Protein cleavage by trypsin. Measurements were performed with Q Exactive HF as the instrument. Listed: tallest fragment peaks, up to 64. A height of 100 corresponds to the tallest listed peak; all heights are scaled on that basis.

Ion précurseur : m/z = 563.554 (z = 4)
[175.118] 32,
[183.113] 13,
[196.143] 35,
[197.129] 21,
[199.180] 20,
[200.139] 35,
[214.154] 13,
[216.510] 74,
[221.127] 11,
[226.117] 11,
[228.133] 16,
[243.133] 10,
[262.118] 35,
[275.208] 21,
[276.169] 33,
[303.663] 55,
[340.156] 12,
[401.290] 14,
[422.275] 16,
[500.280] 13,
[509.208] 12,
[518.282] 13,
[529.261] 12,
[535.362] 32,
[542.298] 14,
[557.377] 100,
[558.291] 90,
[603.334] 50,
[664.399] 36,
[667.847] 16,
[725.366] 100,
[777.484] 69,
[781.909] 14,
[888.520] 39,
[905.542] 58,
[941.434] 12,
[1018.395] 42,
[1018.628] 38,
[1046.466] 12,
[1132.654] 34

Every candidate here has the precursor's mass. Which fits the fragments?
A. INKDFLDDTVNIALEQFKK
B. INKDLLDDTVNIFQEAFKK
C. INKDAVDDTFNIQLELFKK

C
Series b and y, matched ions: 3 for A, 3 for B and 10 for C.

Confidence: confident, 99%
Peak identities:
777.484	y6+
905.542	y7+
888.520	y7-NH3+
1018.628	y8+
664.399	y5+
200.139	a2+
1132.654	y9+
535.362	y4+
275.208	y2+
228.133	b2+
422.275	y3+
542.298	b5+